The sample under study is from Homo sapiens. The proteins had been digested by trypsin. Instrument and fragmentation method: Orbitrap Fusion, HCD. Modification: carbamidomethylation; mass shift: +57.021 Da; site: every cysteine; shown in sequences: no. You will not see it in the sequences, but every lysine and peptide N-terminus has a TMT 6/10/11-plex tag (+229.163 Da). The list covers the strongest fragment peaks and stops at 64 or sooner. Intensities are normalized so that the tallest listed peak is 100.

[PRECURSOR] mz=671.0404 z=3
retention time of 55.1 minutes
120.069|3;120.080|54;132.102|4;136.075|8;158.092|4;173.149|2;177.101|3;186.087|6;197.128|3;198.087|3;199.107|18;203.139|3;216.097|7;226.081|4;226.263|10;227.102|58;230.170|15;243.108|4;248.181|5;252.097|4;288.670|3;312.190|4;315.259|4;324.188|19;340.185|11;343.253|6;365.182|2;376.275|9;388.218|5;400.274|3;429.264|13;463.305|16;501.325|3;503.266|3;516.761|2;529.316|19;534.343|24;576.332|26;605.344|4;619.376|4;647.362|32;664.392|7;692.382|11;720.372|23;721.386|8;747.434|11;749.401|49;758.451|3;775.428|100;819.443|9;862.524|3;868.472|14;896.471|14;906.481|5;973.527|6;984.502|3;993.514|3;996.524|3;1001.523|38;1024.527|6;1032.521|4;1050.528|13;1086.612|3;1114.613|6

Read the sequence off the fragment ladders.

Charge 3+ and m/z 671.0404 put the neutral mass of the precursor at 2010.099 Da.

Take water plus a proton (19.018) as the start and read the y series from the C-terminus:
y1 376.275: +357.257 = K(+229.16)
y2 463.305: +87.030 = S
y3 534.343: +71.038 = A
y 862.524: +328.181 = a gap of unknown composition
MH+ - last y ion: 1148.58 = a gap of unknown composition

b series from the N-terminal end, starting value H+ (1.007):
b1 343.253: +342.246 = L/I with the terminal +229.16
b3 605.344: +262.091 = a mass that would fit D + F, or M + M
b4 720.372: +115.028 = D
b5 819.443: +99.071 = V
b6 906.481: +87.038 = S
b7 993.514: +87.033 = S
b8 1050.528: +57.014 = G

Between the cleavages of b 1050.528 and y 862.524, by the precursor mass: 99.06 = V

That gives L[262.091 Da]DVSSGV[328.181 Da]ASK; these steps do not settle the rest. L is written for L/I.

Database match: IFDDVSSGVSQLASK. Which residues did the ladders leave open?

262.091 Da is FD, whose residues add up to 262.095.
328.181 Da is SQL, whose residues add up to 328.175.
Calculated mass 2010.104 Da; observed 2010.099 Da.

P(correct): 99%
Ion assignments: 120.080 [F immonium], 230.170 [cleaved tag], 315.259 [a1], 343.253 [b1], 376.275 [y1], 463.305 [y2], 534.343 [y3], 605.344 [b3], 692.382 [a4], 720.372 [b4], 758.451 [y5-17], 819.443 [b5], 862.524 [y6], 906.481 [b6], 993.514 [b7], 1032.521 [b8-18], 1050.528 [b8]